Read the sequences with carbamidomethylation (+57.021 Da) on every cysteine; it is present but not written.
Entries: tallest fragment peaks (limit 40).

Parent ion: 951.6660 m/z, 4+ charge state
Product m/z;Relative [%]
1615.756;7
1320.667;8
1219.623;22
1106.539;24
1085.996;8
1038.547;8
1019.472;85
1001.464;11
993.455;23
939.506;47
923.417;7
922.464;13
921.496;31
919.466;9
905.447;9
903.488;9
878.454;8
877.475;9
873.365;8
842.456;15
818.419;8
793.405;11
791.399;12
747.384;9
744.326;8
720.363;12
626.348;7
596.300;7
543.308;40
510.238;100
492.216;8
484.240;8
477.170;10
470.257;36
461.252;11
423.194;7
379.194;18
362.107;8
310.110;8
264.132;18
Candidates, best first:
  GHDLSPLASDILTNTS[+79.9663]GSMDEGDDYLPPTT[+79.9663]PAVEK: 20%
  GHDLSPLASDILTNTSGS[+79.9663]MDEGDDYLPPTT[+79.9663]PAVEK: 15%
  GHDLSPLASDILTNT[+79.9663]SGSMDEGDDYLPPTT[+79.9663]PAVEK: 10%
  GHDLSPLASDILTNTS[+79.9663]GS[+79.9663]MDEGDDYLPPTTPAVEK: 10%
  anything else: 45%
Interpreted peaks under the best match:
y5: 543.308
y9: 1019.472
y9++: 510.238
b3: 310.110
b4: 423.194
b7: 720.363
b8: 791.399
b10: 993.455
b11: 1106.539
b12: 1219.623
b13: 1320.667
y6-H3PO4: 626.348
y9-H3PO4: 921.496
y9-H2O: 1001.464
y9-H3PO4++: 461.252
b5-H2O: 492.216
internal-PPTT[+79.9663]: 477.170

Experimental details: Species listed for the study: Macaca mulatta and Rattus norvegicus. Digestion: trypsin. MS used: Q Exactive.